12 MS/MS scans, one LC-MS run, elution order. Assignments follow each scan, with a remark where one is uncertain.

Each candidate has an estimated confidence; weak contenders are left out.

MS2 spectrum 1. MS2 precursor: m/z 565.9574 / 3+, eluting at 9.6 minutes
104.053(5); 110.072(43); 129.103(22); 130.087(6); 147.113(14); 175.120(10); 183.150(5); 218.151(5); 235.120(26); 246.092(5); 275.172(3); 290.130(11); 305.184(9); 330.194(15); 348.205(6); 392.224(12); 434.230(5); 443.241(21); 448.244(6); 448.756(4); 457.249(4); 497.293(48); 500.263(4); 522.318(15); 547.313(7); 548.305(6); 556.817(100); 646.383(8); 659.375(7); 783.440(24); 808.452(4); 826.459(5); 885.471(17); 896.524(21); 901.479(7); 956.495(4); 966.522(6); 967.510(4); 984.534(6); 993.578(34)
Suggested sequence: no peptide assigned

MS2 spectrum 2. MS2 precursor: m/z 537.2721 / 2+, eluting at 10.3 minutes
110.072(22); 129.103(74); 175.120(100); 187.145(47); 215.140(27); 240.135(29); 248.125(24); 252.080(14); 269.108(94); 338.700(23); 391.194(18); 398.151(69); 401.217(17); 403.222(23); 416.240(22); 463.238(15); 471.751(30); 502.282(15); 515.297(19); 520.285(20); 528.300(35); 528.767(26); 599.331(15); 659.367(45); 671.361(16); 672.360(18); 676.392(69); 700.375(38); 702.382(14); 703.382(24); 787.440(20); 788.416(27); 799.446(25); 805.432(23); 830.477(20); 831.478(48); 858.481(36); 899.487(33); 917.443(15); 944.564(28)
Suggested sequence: MHEPTFRR (70%); something else (30%)
Labelled peaks: [(110.07, "imm(H)"), (175.12, "y1"), (269.11, "b2"), (338.70, "y5 2+"), (398.15, "b3"), (403.22, "y6 2+"), (463.24, "y7-NH3 2+"), (471.75, "y7 2+"), (502.28, "internal PTFR"), (659.37, "y5-NH3"), (676.39, "y5"), (805.43, "y6")]

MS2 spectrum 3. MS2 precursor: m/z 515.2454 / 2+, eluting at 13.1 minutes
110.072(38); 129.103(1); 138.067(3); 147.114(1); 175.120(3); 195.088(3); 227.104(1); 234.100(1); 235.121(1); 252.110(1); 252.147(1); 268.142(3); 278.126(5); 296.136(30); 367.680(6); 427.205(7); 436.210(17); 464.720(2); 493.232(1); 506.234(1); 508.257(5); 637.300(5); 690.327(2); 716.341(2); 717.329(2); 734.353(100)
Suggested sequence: no reliable match

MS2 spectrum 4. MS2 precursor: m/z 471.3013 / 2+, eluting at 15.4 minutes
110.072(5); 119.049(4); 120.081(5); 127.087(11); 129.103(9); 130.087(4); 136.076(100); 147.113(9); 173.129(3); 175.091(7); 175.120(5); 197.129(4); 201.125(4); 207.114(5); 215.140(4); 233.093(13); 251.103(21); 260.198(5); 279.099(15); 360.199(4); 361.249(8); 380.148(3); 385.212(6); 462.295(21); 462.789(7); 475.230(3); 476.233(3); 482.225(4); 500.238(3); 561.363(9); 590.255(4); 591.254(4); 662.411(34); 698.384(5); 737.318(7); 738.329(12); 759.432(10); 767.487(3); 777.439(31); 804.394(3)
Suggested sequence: unknown
Several fragments fit a peptide of similar m/z: YDTVTTLK (2+, m/z 470.76): y1 147.11, y2 260.20, b2 279.10, b3 380.15, y4 462.30, y5 561.36, y6 662.41, y7 777.44

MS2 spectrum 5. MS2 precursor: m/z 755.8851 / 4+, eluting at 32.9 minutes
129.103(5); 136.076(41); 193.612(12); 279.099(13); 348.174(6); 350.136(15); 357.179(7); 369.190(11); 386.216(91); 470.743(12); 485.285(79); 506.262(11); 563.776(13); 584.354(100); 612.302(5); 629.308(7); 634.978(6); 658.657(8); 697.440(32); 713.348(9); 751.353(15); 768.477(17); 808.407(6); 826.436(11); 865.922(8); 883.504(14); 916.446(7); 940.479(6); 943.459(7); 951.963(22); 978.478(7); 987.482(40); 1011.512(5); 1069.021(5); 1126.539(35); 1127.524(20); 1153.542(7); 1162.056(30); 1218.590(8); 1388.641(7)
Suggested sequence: RGHNFTLNADFDKVDTAAYDALVVPGGR at M+1 (90%)
Labelled peaks: [(136.08, "imm(Y)"), (193.61, "y4 2+"), (279.10, "internal YD"), (348.17, "b6-H2O 2+"), (350.14, "internal AYD"), (357.18, "b6 2+"), (369.19, "y4-NH3"), (386.22, "y4"), (470.74, "b8 2+"), (485.29, "y5"), (506.26, "b9 2+"), (563.78, "b10 2+"), (584.35, "y6"), (612.30, "b5"), (634.98, "b17 3+"), (658.66, "b18 3+"), (697.44, "y7"), (713.35, "b6"), (751.35, "b20 3+"), (768.48, "y8"), (808.41, "b14 2+"), (826.44, "b7"), (865.92, "b15 2+"), (883.50, "y9"), (916.45, "b16 2+"), (940.48, "b8"), (951.96, "b17 2+"), (978.48, "b18-H2O 2+"), (987.48, "b18 2+"), (1011.51, "b9"), (1069.02, "b19 2+"), (1126.54, "b10"), (1153.54, "b21-NH3 2+"), (1162.06, "b21 2+"), (1218.59, "b22 2+"), (1388.64, "b12")]

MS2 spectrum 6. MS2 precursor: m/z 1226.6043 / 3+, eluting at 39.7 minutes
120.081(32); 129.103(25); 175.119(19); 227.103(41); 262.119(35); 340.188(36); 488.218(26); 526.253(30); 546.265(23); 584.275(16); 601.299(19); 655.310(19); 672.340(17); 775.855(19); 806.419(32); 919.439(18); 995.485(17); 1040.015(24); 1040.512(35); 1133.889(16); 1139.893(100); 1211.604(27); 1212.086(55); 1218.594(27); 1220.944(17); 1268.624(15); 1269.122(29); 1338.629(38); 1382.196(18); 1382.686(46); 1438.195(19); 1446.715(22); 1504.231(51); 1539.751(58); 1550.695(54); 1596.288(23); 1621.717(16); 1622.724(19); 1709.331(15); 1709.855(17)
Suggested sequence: FNPELADQGK[+42.0106]NPFVLESKAPDGTMQDFLAGENR (90%)
Labelled peaks: [(120.08, "imm(F)"), (175.12, "y1"), (262.12, "b2"), (340.19, "internal PEL"), (488.22, "b4"), (526.25, "internal PELAD"), (546.27, "y5"), (584.28, "b5-NH3"), (601.30, "b5"), (655.31, "b6-NH3"), (672.34, "b6"), (775.86, "y14 2+"), (806.42, "y7"), (1040.02, "y19 2+"), (1040.51, "y19 2+ M+1"), (1211.60, "y22 2+"), (1220.94, "precursor-NH3 3+"), (1268.62, "y23 2+"), (1269.12, "y23 2+ M+1"), (1338.63, "y12"), (1382.20, "y25 2+"), (1382.69, "y25 2+ M+1"), (1550.70, "y14"), (1621.72, "y15"), (1622.72, "y15 M+1")]

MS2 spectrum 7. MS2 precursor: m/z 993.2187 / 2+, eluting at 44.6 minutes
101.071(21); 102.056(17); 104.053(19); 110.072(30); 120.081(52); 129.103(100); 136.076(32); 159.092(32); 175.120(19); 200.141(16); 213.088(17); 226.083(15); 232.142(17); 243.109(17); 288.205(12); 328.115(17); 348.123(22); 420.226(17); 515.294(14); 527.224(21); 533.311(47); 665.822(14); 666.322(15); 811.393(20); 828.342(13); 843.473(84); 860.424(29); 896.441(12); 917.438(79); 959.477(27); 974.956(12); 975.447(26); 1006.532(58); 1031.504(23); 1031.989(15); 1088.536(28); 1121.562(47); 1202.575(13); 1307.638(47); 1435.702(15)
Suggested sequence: unassigned

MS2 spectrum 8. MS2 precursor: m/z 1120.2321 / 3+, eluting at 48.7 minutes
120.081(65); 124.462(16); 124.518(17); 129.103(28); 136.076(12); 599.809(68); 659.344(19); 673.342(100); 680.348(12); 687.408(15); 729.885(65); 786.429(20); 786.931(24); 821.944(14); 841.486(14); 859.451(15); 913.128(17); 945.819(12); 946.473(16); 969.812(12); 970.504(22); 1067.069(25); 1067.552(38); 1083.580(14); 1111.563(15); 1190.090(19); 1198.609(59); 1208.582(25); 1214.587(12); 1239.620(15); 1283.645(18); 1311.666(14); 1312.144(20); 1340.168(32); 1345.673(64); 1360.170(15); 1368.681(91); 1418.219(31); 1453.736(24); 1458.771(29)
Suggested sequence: unknown

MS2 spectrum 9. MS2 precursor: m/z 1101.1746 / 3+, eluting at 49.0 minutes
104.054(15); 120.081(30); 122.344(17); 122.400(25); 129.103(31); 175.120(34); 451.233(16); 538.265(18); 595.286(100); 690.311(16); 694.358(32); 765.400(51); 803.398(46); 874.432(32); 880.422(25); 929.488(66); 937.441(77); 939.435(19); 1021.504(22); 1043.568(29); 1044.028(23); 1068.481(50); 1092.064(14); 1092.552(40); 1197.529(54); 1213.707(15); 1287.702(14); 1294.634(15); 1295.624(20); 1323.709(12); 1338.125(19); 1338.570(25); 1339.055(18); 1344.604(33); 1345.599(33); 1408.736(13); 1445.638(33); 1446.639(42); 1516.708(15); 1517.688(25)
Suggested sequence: no reliable match
Several fragments fit a peptide of similar m/z: KNMMNAIAFSSVMEQTATFEMGDAVGSFER (3+, m/z 1100.50): y1 175.12, y3 451.23, y4 538.27, y5 595.29, b6 690.31, b8 874.43, y9 937.44, y10 1068.48, y11 1197.53, b12 1294.63, y13 1445.64

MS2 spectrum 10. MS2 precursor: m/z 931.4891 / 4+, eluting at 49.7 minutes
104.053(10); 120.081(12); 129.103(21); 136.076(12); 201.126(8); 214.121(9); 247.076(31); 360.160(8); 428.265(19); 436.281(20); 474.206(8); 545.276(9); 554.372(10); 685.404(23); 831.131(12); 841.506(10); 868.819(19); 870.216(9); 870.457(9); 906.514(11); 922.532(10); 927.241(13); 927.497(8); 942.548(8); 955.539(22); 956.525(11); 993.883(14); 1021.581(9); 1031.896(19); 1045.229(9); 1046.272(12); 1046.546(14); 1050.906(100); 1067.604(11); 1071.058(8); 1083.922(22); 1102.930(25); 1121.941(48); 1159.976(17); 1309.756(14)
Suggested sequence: MDLGGVGNDFLLLEYAGDDRLYLPVDRLSLVQR (90%)
Labelled peaks: [(104.05, "imm(M)"), (120.08, "imm(F)"), (136.08, "imm(Y)"), (201.13, "internal LS"), (214.12, "internal GGV"), (247.08, "b2"), (360.16, "b3"), (436.28, "y7 2+"), (474.21, "b5"), (831.13, "y21 3+"), (868.82, "y22 3+"), (906.51, "y23 3+"), (927.24, "precursor-NH3 4+"), (927.50, "precursor-NH3 4+ M+1"), (955.54, "y24 3+"), (993.88, "y25 3+"), (1031.90, "y26 3+"), (1050.91, "y27 3+"), (1083.92, "y28 3+"), (1102.93, "y29 3+"), (1121.94, "y30 3+")]

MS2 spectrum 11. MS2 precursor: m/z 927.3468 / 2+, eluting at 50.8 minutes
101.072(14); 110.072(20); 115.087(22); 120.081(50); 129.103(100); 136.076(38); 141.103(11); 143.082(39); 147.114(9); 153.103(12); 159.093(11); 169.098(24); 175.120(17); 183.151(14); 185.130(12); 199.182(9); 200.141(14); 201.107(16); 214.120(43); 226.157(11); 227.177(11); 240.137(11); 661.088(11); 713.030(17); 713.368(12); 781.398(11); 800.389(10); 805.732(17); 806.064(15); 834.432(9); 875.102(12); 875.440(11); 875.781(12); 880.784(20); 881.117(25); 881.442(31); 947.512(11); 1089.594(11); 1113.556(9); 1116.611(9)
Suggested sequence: no peptide assigned

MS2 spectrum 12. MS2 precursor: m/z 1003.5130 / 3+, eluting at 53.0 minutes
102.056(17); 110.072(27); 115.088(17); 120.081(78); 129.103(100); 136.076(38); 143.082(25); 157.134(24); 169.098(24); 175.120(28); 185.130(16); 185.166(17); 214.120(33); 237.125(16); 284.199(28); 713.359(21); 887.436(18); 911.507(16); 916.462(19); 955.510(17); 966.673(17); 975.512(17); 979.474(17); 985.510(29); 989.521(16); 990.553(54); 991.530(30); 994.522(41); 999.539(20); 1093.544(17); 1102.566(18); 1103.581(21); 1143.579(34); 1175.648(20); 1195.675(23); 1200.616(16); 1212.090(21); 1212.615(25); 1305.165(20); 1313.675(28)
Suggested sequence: no peptide assigned

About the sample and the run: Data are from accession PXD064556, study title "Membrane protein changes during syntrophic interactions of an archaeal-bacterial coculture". Species in the dataset: Nitratidesulfovibrio vulgaris str. Hildenborough and Methanococcus maripaludis S2. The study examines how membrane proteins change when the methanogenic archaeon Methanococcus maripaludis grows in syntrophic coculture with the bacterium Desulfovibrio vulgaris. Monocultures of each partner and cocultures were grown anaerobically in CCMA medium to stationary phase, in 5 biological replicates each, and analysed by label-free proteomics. Sample details: material: whole cells; medium: CCMA medium, anaerobic, 37 °C; time: stationary phase. Enzyme: trypsin. Which instrument and fragmentation? Orbitrap Exploris 480 and HCD.